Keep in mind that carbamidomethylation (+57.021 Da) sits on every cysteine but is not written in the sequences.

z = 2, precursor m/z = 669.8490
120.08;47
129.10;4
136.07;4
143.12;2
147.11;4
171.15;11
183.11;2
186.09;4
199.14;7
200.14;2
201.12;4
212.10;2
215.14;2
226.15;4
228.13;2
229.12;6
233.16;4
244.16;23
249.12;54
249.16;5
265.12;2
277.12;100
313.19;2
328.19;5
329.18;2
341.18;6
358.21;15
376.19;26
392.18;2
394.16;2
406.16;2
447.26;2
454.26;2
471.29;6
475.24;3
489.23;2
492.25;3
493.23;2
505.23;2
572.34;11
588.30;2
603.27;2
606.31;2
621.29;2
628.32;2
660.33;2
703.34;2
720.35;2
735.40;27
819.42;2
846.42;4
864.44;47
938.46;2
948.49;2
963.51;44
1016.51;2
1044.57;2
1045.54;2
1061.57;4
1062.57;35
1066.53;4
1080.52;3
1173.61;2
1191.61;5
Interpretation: FEVVEYTLNPK, confident
PTMs: none; Precursor mass error: -2.4 ppm; Explained intensity: 90%; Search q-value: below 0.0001; From protein: WDHD1/CFT4 second beta-propeller domain-containing protein (ctf-4, Q19520); Protein positions: 643-653; Neutral mass: 1337.683 Da
Assignments: 147.11 (y1) | 244.16 (y2) | 358.21 (y3) | 471.29 (y4) | 572.34 (y5) | 735.40 (y6) | 864.44 (y7) | 963.51 (y8) | 1062.57 (y9) | 1191.61 (y10) | 277.12 (b2) | 376.19 (b3) | 475.24 (b4) | 129.10 (y1-H2O) | 226.15 (y2-H2O) | 341.18 (y3-NH3) | 454.26 (y4-NH3) | 846.42 (y7-H2O) | 1044.57 (y9-H2O) | 1045.54 (y9-NH3) | 1173.61 (y10-H2O) | 249.12 (a2) | 447.26 (a4) | 171.15 (int. VV-CO) | 199.14 (int. VV) | 200.14 (int. LN-CO) | 201.12 (int. EV-CO) | 212.10 (int. NP) | 215.14 (int. TL) | 228.13 (int. LN) | 229.12 (int. EV) | 265.12 (int. YT) | 328.19 (int. EVV) | 329.18 (int. TLN) | 392.18 (int. VEY) | 394.16 (int. EYT) | 492.25 (int. YTLN) | 493.23 (int. VEYT) | 120.08 (F immonium) | 136.07 (Y immonium)

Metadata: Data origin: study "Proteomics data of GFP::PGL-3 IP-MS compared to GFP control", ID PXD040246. Source organism: Caenorhabditis elegans. Experimental condition: material: embryos; treatment: heat stress (26 °C); extract: GFP-Trap immunoprecipitation. Digest: trypsin. Note that the data were acquired on Orbitrap Exploris 480 with HCD fragmentation.